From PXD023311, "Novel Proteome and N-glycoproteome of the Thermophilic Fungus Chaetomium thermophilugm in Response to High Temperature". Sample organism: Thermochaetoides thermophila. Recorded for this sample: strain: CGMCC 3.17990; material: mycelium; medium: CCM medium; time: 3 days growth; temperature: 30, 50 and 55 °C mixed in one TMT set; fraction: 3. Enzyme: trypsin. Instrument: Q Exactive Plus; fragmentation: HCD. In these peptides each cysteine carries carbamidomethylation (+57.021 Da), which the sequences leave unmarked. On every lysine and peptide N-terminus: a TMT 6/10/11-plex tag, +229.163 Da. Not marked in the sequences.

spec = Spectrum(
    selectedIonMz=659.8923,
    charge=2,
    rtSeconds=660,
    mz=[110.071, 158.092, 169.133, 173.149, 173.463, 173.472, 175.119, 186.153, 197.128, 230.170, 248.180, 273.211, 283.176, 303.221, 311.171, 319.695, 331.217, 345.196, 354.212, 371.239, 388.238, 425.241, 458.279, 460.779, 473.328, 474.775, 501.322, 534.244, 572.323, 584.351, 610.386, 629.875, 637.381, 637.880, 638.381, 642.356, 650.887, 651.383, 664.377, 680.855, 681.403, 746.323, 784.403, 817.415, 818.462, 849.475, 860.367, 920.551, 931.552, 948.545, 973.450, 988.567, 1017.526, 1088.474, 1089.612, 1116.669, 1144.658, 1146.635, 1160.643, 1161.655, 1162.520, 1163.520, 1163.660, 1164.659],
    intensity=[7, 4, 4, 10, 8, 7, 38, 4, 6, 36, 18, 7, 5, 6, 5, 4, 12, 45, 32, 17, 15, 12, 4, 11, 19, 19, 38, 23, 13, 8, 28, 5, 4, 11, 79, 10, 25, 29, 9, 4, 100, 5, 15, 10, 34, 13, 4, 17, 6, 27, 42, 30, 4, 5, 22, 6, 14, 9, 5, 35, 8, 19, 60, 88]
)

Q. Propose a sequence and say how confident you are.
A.
#1 TGLHPGGVPVR (firm)

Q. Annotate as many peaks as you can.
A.
110.071  immonium H
158.092  y1-NH3
169.133  int VP-CO
175.119  y1
197.128  int VP
230.170  tag ion
303.221  a1
311.171  int PGGV
331.217  b1
354.212  y3-NH3
371.239  y3
388.238  b2
425.241  b7++
473.328  a3
474.775  b8++
501.322  b3
584.351  y6
610.386  a4
638.381  b4
650.887  p-H2O++
651.383  p-NH3++
664.377  y7-NH3
681.403  y7
818.462  y8
849.475  b7
920.551  a8
931.552  y9
948.545  b8
988.567  y10
1116.669  a10
1144.658  b10

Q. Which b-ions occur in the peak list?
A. b1, b2, b3, b4, b7, b8 and b10.

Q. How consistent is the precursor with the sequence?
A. Using the theoretical m/z of 659.8933, one obtains an error of -1.5 ppm.

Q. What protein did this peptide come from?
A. Phosphoenolpyruvate carboxykinase (ATP) (CTHT_0044390, G0S935, Chaetomium thermophilum), residues 47 to 57.

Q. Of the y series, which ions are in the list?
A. y1, y3, y6, y7, y8, y9 and y10.